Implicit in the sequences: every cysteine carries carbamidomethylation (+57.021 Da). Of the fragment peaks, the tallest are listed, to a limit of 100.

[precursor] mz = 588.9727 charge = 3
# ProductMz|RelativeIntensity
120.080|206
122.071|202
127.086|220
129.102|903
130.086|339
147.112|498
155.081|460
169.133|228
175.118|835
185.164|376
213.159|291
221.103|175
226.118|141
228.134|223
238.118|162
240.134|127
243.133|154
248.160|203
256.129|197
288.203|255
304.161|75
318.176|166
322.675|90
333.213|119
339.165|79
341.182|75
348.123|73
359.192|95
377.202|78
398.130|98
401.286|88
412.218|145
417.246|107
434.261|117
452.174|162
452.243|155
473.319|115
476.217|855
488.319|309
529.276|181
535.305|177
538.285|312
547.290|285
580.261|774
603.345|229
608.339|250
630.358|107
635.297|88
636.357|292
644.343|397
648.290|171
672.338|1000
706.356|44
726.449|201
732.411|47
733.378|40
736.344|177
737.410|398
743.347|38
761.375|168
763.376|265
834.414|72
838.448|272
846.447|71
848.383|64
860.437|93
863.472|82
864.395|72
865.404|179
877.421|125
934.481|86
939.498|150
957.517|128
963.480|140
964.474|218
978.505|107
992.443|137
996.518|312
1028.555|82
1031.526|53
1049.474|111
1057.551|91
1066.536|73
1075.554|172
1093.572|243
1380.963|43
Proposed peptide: KEM(ox)APVPGTTTTTTSVK
Assignment confidence: 0.99
Modified residues: oxidation on M3; Molecular formula: C74H129N19O28S; Calculated mass: 1763.8975 Da; Mass error: -0.7 ppm; Matched intensity: 44%; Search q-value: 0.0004; Protein match: E3 ubiquitin-protein ligase BRE1B (RNF40, O75150); Species: Homo sapiens; Observed mass: 1763.896 Da; Order not shown by the fragments: K1-A4, P5-V6, S15-V16
Assignments:
672.338 b6
129.102 y1-H2O
476.217 b4
147.112 y1
737.410 y7
644.343 a6
130.086 y1-NH3
538.285 y11-H2O 2+
996.518 y10
636.357 y6
547.290 y11 2+
838.448 y8
608.339 b6-CH4SO
1093.572 y11
256.129 internal-PGT
535.305 y5
1075.554 y11-H2O
238.118 internal-PGT-H2O
939.498 y9
412.218 b4-CH4SO
240.134 b2-H2O
333.213 y3
434.261 y4
978.505 y10-H2O
341.182 b3-CH4SO
348.123 internal-EM(ox)A
Another precursor seems to contribute: QGDNCDSIIR (2+), giving y1 175.118, y2 288.203, y3 401.286, y4 488.319, y5 603.345, y6 763.376, y7 877.421, y8 992.443

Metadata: Organisms in this study: Homo sapiens and Mus musculus. Protease: trypsin. Mass spectrometer used: Orbitrap Exploris 480.